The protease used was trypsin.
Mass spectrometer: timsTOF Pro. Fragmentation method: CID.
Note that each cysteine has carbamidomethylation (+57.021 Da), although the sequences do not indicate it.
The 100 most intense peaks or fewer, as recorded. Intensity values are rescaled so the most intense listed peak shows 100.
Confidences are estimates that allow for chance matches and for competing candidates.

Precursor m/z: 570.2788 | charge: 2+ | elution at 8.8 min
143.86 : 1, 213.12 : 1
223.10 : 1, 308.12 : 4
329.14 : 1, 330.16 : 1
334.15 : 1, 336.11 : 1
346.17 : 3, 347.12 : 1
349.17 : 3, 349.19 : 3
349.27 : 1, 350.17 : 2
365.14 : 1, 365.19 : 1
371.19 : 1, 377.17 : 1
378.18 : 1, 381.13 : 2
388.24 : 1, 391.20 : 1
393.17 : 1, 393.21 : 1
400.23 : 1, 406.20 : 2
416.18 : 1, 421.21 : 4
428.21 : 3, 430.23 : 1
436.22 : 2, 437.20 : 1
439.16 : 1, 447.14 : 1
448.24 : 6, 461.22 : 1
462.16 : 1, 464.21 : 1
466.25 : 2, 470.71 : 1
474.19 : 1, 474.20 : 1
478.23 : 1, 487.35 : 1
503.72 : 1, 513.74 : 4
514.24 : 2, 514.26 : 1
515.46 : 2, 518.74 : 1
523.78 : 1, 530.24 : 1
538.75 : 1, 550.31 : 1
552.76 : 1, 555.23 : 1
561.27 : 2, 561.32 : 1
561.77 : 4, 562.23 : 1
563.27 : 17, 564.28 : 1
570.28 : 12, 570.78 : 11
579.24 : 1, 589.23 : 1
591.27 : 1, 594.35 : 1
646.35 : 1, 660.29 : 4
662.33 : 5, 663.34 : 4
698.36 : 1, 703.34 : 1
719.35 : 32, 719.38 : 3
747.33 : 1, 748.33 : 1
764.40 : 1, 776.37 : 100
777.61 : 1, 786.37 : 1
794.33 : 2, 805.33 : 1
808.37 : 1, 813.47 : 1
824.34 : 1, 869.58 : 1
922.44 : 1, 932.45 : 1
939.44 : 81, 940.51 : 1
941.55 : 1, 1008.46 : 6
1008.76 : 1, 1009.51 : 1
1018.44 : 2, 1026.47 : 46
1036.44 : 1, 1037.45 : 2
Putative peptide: LSYGGVDVSDK
Conf.: 99%
Molecular formula: C49H78N12O19
Calculated monoisotopic mass: 1138.5506 Da
Matched intensity: 77%
Bonds covered: 8 of 10
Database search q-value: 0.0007
Measured neutral mass: 1138.543 Da
Residues whose order the peaks leave open: S9-K11
Ion assignments: 776.37 -> y_8, 939.44 -> y_9, 1026.47 -> y_10, 719.35 -> y_7, 563.27 -> y_5, 570.28 -> precursor^2+, 1008.46 -> y_10-H2O, 448.24 -> y_4, 662.33 -> y_6, 561.77 -> precursor-NH3^2+, 663.34 -> y_6 M+1, 308.12 -> int. SYG, 513.74 -> y_10^2+, 421.21 -> b_4, 349.17 -> y_3, 346.17 -> b_3-H2O, 514.24 -> y_10^2+ M+1, 561.27 -> precursor-H2O^2+, 365.14 -> int. SYGG, 430.23 -> y_4-H2O, 329.14 -> int. GGVD, 478.23 -> b_5, 393.21 -> a_4, 371.19 -> int. GVDV, 461.22 -> y_9-H2O^2+